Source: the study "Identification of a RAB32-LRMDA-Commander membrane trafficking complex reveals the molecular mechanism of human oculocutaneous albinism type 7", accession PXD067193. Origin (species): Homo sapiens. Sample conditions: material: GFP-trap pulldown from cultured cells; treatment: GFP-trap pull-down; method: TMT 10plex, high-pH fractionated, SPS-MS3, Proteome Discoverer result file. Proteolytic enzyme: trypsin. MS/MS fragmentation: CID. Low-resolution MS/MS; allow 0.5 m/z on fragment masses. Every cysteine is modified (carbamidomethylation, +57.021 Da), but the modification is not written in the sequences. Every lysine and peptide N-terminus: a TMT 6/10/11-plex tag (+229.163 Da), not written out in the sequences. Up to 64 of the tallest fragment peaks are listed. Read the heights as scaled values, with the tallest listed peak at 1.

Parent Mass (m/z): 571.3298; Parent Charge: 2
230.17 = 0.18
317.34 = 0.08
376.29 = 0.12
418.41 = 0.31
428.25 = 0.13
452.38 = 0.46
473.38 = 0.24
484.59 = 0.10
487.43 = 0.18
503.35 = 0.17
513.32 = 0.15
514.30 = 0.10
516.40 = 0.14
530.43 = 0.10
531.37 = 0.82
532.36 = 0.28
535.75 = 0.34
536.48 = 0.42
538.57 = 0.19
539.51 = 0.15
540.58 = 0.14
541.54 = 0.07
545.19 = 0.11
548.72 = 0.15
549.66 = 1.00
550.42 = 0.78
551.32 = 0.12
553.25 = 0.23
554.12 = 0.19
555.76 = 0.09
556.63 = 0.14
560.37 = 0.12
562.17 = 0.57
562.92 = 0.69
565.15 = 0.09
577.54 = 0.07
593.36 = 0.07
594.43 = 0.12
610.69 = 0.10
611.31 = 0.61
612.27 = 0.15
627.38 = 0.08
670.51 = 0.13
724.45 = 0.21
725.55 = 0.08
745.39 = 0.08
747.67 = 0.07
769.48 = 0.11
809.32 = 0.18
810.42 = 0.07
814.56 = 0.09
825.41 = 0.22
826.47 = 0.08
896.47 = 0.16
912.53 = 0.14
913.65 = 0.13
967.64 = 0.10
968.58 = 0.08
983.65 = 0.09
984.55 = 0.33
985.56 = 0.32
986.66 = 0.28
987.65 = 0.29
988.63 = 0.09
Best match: STLPPGNAR
Confidence: near certain
Mods: only the fixed ones | Monoisotopic mass: 1140.6454 Da | Mass error: -0.3 ppm | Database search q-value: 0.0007 | From protein: Negative regulator of P-body association (NBDY, A0A0U1RRE5) | Residues: 11-19 | Taxon: Homo sapiens | Order not fixed by the main ion series: P5-N7
Annotation:
ion	m/z
y5	514.30
y6	611.31
y7	724.45
y8	825.41
b1	317.34
b2	418.41
b3	531.37
b7	896.47
b8	967.64
y6-H2O	593.36
b3-H2O	513.32
a3	503.35
p-H2O^2	562.17
b3 13C	532.36
y6 13C	612.27
y8 13C	826.47
b8 13C	968.58